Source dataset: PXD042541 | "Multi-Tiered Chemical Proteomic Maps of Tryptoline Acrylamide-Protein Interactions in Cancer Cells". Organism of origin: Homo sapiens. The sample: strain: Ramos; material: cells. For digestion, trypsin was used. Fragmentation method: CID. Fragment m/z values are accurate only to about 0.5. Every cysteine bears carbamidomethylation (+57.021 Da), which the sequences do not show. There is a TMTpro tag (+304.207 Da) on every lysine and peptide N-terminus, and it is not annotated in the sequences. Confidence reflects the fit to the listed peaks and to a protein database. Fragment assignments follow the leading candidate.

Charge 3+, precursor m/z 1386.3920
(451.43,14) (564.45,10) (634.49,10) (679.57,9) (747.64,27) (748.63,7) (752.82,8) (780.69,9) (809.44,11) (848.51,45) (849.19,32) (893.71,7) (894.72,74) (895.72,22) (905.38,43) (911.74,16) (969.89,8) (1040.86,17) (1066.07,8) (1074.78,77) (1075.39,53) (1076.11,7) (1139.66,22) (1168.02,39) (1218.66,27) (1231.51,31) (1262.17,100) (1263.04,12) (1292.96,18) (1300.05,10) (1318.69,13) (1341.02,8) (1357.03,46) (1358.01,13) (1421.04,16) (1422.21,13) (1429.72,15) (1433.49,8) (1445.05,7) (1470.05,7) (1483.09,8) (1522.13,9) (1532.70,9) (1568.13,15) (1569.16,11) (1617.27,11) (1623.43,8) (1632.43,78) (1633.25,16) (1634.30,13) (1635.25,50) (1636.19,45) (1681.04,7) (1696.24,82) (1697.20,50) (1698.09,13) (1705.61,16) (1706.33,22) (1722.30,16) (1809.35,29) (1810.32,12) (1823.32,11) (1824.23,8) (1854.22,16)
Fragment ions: no ion series assigned
Best match: no peptide assigned
Observed mass: 4156.154 Da